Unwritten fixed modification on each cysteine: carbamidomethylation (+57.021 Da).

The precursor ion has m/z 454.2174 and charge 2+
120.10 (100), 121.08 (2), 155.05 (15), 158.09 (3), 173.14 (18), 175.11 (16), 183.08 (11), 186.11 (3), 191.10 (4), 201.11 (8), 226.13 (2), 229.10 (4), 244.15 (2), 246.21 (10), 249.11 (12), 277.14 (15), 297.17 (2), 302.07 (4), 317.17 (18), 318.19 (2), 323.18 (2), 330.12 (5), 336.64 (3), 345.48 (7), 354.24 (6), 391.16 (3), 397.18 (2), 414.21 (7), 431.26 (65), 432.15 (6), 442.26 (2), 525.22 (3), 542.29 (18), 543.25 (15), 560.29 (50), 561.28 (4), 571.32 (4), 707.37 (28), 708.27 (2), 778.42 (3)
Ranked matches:
* EAFENAAR 99%
Modified residues: none
Calculated mass: 906.4195 Da
Precursor mass error: +0.8 ppm
Cleavages seen: 7 of 7
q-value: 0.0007
Explained peaks:
175.11 → y1
246.21 → y2
317.17 → y3
431.26 → y4
560.29 → y5
707.37 → y6
354.24 → y6^2
778.42 → y7
201.11 → b2
158.09 → y1-NH3
229.10 → y2-NH3
414.21 → y4-NH3
542.29 → y5-H2O
183.08 → b2-H2O
330.12 → b3-H2O
173.14 → a2
120.10 → imm. F
432.15 → y4 13C
561.28 → y5 13C
708.27 → y6 13C

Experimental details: The study covers Rhizobium sp. Leaf68 and Sphingomonas sp. Leaf257. Enzyme used for proteolysis: trypsin. Data were collected with HCD fragmentation on Orbitrap Fusion. MS2 resolution: low (0.5 m/z tolerance).